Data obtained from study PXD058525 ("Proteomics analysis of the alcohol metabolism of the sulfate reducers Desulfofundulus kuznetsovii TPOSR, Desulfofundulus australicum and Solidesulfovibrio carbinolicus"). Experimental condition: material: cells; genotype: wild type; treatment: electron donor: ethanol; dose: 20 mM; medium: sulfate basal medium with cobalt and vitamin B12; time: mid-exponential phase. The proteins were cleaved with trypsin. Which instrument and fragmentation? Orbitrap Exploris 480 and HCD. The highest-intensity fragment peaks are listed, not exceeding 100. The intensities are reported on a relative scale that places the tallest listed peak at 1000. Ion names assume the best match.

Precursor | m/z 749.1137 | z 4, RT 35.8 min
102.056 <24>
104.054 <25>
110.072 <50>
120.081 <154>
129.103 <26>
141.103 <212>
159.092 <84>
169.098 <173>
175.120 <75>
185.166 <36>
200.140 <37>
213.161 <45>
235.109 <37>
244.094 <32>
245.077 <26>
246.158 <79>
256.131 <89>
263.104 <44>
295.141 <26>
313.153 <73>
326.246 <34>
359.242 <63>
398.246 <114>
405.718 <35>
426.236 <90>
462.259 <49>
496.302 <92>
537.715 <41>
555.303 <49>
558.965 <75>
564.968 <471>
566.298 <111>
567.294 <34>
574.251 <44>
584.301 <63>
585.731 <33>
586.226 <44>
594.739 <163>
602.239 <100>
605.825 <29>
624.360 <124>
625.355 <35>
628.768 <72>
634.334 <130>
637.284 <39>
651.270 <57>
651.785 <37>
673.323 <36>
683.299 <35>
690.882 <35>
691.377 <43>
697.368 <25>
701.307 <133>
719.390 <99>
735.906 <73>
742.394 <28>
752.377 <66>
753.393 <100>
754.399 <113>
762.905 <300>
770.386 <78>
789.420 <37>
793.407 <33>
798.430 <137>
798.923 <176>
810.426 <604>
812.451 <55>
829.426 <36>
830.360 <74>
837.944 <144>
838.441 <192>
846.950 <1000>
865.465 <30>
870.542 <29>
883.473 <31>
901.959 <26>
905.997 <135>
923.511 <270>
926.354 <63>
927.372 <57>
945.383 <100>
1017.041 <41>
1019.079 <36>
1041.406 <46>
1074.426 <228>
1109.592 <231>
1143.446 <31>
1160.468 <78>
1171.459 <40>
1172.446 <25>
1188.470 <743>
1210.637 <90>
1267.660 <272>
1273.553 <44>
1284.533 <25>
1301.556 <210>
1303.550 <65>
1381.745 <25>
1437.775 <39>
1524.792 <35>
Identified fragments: 175.120: y1 +R | 246.158: y2 +A | 359.242: y3 +L | 496.302: y4 +H | 624.360: y5 +Q | 810.426: y7 +GE | 405.718: y7^2 | 923.511: y8 +L | 462.259: y8^2 | 1109.592: y9 +W | 555.303: y9^2 | 1210.637: y10 +T | 605.825: y10^2 | 1267.660: y11 +G | 634.334: y11^2 | 690.882: y12^2 +L | 1437.775: y13 +G | 719.390: y13^2 | 1524.792: y14 +S | 762.905: y14^2 | 798.430: y15^2 +A | 846.950: y16^2 +P | 564.968: y16^3 | 263.104: b2 +FD | 602.239: b5 +MAH | 701.307: b6 +V | 830.360: b7 +E | 945.383: b8 +D | 1074.426: b9 +E | 537.715: b9^2 | 1188.470: b10 +N | 594.739: b10^2 | 1301.556: b11 +I | 793.407: y7-NH3 | 789.420: y15-H2O^2 | 837.944: y16-H2O^2 | 838.441: y16-NH3^2 | 683.299: b6-H2O | 927.372: b8-H2O | 585.731: b10-H2O^2 | 586.226: b10-NH3^2 | 1284.533: b11-NH3 | 235.109: a2 | 574.251: a5 | 1160.468: a10 | 1273.553: a11 | 141.103: PA-CO internal | 169.098: PA internal | 244.094: EN internal | 245.077: ED internal | 256.131: PAS internal | 313.153: PASG internal | 426.236: PASGL internal | 102.056: E immonium | 104.054: M immonium | 110.072: H immonium | 120.081: F immonium | 159.092: W immonium | 691.377: y12^2 iso1
Ranked matches:
* FDMAHVEDENIPASGLGTWLGEQHLAR - very high
Mass error: +4.0 ppm | Share of listed intensity explained: 78% | Cleavages seen: 22 of 26 | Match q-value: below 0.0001